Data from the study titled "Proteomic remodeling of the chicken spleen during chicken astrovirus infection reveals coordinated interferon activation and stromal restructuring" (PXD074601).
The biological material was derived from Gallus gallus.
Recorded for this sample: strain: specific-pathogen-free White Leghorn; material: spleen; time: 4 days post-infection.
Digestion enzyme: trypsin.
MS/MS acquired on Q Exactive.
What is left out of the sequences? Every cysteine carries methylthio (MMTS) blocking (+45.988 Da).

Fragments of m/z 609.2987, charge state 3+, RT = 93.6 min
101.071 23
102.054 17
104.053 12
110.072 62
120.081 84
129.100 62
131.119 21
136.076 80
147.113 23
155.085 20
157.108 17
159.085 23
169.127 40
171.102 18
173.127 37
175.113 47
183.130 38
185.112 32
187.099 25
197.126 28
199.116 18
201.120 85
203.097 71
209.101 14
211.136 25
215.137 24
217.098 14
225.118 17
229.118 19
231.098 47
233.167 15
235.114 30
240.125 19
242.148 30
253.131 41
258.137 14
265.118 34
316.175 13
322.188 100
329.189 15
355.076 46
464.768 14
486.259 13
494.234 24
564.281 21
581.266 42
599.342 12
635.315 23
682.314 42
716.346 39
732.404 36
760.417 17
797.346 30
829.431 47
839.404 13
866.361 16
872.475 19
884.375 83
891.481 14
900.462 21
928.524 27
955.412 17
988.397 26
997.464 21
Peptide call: TELEKDIISDTSGDFR - 0.99
Elemental formula: C77H124N20O31
Share of listed intensity explained: 32%
Bonds covered: 9 of 15
Source protein: Annexin A2 (ANXA2, P17785)
Position in protein: 153-168
Protein's organism: Gallus gallus
Precursor neutral mass: 1824.874 Da
Peak identities: {"y2": 322.188, "immonium F": 120.081, "y8": 884.375, "b2": 231.098, "b7": 829.431, "y5": 581.266, "y6": 682.314, "b6": 716.346, "y7": 797.346, "y4": 494.234, "y9": 997.464, "b10-17^2": 564.281, "y1-18": 157.108, "immonium E": 102.054, "y8-18": 866.361, "int(LEKD)": 486.259}